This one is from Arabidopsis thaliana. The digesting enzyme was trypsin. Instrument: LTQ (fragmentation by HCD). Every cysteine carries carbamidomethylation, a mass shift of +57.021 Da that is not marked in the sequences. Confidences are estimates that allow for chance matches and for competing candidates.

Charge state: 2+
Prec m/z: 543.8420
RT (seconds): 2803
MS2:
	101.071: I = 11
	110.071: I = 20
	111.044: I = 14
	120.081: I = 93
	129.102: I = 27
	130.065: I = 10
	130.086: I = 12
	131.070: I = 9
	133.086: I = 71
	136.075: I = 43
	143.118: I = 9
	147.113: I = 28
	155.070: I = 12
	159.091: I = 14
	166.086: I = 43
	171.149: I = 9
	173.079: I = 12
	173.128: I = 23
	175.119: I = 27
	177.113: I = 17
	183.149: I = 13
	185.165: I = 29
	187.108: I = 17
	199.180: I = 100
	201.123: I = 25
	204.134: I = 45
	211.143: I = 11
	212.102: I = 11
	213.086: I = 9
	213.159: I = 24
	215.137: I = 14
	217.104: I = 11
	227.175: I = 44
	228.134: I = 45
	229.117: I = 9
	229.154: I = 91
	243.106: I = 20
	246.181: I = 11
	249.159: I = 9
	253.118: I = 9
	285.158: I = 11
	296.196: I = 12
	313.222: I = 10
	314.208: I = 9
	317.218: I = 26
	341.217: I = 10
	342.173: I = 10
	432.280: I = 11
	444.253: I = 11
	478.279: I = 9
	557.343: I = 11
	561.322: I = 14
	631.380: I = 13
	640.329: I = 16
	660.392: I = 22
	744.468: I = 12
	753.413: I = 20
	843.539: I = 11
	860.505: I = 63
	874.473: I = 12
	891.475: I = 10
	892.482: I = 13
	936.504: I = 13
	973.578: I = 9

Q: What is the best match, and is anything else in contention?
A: LLSLVESVVK, probability 99%

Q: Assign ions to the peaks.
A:
* 129.102 = y1-H2O
* 130.086 = y1-NH3
* 147.113 = y1
* 199.180 = a2
* 227.175 = b2
* 229.154 = y2-NH3
* 246.181 = y2
* 296.196 = b3-H2O
* 314.208 = b3
* 432.280 = y4
* 561.322 = y5
* 660.392 = y6
* 860.505 = y8

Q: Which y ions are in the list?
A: y1, y2, y4, y5, y6 and y8.

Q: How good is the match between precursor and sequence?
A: The mass error is -0.2 ppm, as the calculated m/z is 543.8421.

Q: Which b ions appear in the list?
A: b2 and b3.

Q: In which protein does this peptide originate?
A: Immune-associated nucleotide-binding protein 9 (IAN9, F4HT21), residues 204 to 213 (other genes whose proteins hold it: 1).